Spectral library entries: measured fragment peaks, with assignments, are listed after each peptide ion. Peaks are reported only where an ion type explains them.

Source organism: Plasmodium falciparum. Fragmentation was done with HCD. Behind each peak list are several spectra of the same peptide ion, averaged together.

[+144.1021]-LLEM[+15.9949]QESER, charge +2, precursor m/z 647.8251
m/z 615.8275: 100 (p-CH4SO++)
m/z 145.1079: 36 (whole tag)
m/z 973.4615: 31 (y8-CH4SO)
m/z 860.3777: 18 (y7-CH4SO)
m/z 258.1933: 18 (b1)
m/z 175.1194: 17 (y1)
m/z 731.3337: 17 (y6-CH4SO)
m/z 500.3209: 15 (b3)
m/z 391.1951: 11 (y3)
m/z 1037.4551: 6 (y8)
m/z 371.2775: 5 (b2)
m/z 583.3584: 4 (b4-CH4SO)
m/z 520.2371: 4 (y4)
m/z 795.3304: 4 (y6)
m/z 158.0927: 4 (y1-NH3)
m/z 924.3725: 3 (y7)
m/z 840.4619: 3 (b6-CH4SO)
m/z 472.3254: 3 (a3)
m/z 639.3178: 3 (p-NH3++)
m/z 711.4184: 2 (b5-CH4SO)
m/z 775.4180: 2 (b5)
m/z 631.2717: 2 (y5-NH3)
m/z 304.1618: 2 (y2)
m/z 1056.5389: 1 (b8-CH4SO)
Chance of being right: 99%

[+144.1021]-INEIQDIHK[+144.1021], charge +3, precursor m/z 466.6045
m/z 291.2167: 100 (y1)
m/z 214.6419: 61 (y2++)
m/z 428.2767: 44 (y2)
m/z 110.0719: 43 (imm. H)
m/z 145.1086: 31 (whole tag)
m/z 614.3671: 18 (b4)
m/z 372.2391: 13 (b2)
m/z 244.0946: 13 (int. NE)
m/z 101.0715: 12 (imm. Q)
m/z 102.0556: 11 (imm. E)
m/z 857.4553: 10 (b6)
m/z 473.2874: 10 (a3)
m/z 271.1845: 10 (y3++)
m/z 258.1947: 9 (b1)
m/z 541.3611: 8 (y3)
m/z 357.1793: 8 (int. NEI)
m/z 656.3908: 7 (y4)
m/z 201.1248: 6 (int. DI-CO)
m/z 230.1989: 6 (a1)
m/z 410.2663: 5 (y2-H2O)
m/z 226.0840: 4 (int. NE-H2O)
m/z 216.0993: 4 (int. NE-CO)
m/z 229.1199: 4 (int. DI)
m/z 767.4244: 3 (y5-NH3)
Chance of being right: 99%